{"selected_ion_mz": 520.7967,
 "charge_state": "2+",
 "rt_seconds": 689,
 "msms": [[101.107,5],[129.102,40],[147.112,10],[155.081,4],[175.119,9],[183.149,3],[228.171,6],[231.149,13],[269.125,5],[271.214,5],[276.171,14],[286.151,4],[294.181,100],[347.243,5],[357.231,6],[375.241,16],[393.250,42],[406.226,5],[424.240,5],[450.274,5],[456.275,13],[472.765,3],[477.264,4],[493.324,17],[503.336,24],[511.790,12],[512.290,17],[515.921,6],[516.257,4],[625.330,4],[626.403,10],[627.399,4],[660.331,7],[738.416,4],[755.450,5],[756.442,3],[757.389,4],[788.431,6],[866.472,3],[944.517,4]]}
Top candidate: EREPILQR, probable; alternatively EREPIIQR, outside chance
Modified residues: none
Theoretical neutral mass: 1039.5774 Da
Precursor error: +1.3 ppm
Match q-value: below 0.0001
Organism: Akkermansia muciniphila
Precursor neutral mass: 1039.579 Da
Residues the ladder does not order: P4-I5
Interpreted peaks, taking the likeliest candidate:
175.119,y(1)
269.125,b(2)-17
286.151,b(2)
456.275,y(7)^2+
511.790,p-18^2+
625.330,b(5)
626.403,y(5)
738.416,b(6)
755.450,y(6)
866.472,b(7)

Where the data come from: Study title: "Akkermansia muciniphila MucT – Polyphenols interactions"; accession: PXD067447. Species of origin: Akkermansia muciniphila ATCC BAA-835. Sample conditions: strain: MucT (ATCC BAA-835); material: cells; medium: basal medium; treatment: vehicle control; time: 21 h. Proteolysis: trypsin. Mass spectrometer: Orbitrap Exploris 480. Fragmentation method: HCD.